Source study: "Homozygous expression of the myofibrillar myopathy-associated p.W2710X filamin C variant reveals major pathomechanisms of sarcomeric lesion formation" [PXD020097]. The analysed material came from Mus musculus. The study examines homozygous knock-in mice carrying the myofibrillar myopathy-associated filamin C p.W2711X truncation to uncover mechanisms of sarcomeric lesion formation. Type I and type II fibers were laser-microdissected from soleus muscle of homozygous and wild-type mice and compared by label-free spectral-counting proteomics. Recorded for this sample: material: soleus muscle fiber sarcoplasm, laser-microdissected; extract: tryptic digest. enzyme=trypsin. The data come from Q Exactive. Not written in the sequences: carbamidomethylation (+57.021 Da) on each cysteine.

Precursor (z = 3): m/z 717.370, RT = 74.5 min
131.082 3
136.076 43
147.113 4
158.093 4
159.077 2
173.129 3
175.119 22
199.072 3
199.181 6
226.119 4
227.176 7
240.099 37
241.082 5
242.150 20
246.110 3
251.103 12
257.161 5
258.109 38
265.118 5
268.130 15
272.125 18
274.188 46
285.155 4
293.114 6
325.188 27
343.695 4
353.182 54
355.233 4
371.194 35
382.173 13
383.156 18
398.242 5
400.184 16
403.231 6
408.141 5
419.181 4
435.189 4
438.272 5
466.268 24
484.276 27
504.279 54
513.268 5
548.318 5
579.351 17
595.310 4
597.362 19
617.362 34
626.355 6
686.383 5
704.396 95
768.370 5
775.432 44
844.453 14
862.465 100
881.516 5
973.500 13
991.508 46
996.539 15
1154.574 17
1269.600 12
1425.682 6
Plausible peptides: {"EQILLQK(+27.99)DYESASLTEVR": 0.90}
Calculated monoisotopic mass: 2149.0903 Da | Backbone bonds with an ion: 16 of 17 | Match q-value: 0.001 | Neutral mass: 2149.088 Da | Order not shown by the fragments: E1-Q2
Fragment annotation:
m/z 131.082: SA-CO internal
m/z 136.076: imm(Y)
m/z 158.093: y1-NH3+
m/z 159.077: SA internal
m/z 175.119: y1+
m/z 199.181: IL-CO internal
m/z 227.176: IL internal
m/z 240.099: b2-H2O+
m/z 241.082: b2-NH3+
m/z 242.150: QI internal
m/z 246.110: SAS internal
m/z 257.161: y2-NH3+
m/z 258.109: b2+
m/z 265.118: YE-CO internal
m/z 272.125: K(+27.99)D internal
m/z 274.188: y2+
m/z 285.155: QK(+27.99) internal
m/z 293.114: YE internal
m/z 343.695: y6-H2O++
m/z 353.182: b3-H2O+
m/z 355.233: QIL internal
m/z 371.194: b3+
m/z 398.242: LQK(+27.99) internal
m/z 400.184: QK(+27.99)D internal
m/z 403.231: y3+
m/z 408.141: DYE internal
m/z 435.189: K(+27.99)DY internal
m/z 466.268: b4-H2O+
m/z 484.276: b4+
m/z 504.279: y4+
m/z 513.268: LQK(+27.99)D internal
m/z 579.351: b5-H2O+
m/z 597.362: b5+
m/z 617.362: y5+
m/z 686.383: y6-H2O+
m/z 704.396: y6+
m/z 768.370: y13-H2O++
m/z 775.432: y7+
m/z 844.453: y8-H2O+
m/z 862.465: y8+
m/z 881.516: b7+
m/z 973.500: y9-H2O+
m/z 991.508: y9+
m/z 996.539: b8+
m/z 1154.574: y10+
m/z 1269.600: y11+
m/z 1425.682: y12+